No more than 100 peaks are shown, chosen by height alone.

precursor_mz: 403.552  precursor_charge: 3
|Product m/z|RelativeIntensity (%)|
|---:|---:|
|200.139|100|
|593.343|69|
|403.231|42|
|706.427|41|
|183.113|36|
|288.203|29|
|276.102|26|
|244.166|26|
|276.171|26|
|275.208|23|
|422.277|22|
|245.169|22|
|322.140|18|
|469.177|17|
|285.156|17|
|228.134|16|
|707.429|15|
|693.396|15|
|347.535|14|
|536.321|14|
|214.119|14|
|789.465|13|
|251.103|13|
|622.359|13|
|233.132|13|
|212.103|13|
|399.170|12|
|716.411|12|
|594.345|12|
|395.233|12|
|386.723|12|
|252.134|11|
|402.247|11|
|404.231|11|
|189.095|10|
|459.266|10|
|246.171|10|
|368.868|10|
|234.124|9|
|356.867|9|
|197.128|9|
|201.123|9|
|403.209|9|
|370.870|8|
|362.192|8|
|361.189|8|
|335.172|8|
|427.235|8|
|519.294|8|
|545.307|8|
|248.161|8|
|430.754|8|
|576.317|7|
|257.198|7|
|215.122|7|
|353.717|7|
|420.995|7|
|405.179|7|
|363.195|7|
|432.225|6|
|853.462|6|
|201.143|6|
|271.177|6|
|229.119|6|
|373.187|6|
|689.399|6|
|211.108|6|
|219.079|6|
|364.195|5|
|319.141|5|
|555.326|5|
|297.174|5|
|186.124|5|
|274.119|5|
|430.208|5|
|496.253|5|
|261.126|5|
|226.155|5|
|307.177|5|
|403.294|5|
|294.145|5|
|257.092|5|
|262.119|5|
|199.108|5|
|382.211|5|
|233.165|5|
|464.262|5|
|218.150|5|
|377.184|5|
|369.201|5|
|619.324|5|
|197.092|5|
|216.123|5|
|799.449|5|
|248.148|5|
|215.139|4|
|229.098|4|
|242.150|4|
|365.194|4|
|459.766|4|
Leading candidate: NLGAM(+15.99)LGNFKK, confident, 99%
Share of listed intensity explained: 39%
Cleavages seen: 8 of 10
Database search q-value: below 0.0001
Protein match: Alpha oxoglutarate ferredoxin oxidoreductase, alpha subunit (CT0163, Q8KG07)
Precursor neutral mass: 1207.634 Da
Assignments:
a2 200.139
a2 iso1 201.143
b2-NH3 211.108
b2 228.134
int. LGA 242.150
y2-H2O 257.198
y2 275.208
int. GAM(+15.99) 276.102
b3 285.156
y5++ 297.174
int. GNF 319.141
y6++ 353.717
y7-CH4SO++ 395.233
y3 422.277
y7++ 427.235
int. LGNF 432.225
y4-NH3 519.294
y4 536.321
y5-NH3 576.317
y5 593.343
y5 iso1 594.345
y6-NH3 689.399
y6 706.427
y6 iso1 707.429
y7-CH4SO 789.465
y7 853.462

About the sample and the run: Biological source: Chlorobaculum tepidum TLS. Label-free proteomics of the green sulfur bacterium Chlorobaculum tepidum at different metabolic states: sulfur production (10 h), start (20 h) and end (40 h) of sulfur consumption after incubation. Whole cell lysates and purified extracellular sulfur globules were analysed. Sample conditions: material: whole cell lysate; time: 40 hours post incubation. Protease used: trypsin. Fragmentation mode: HCD.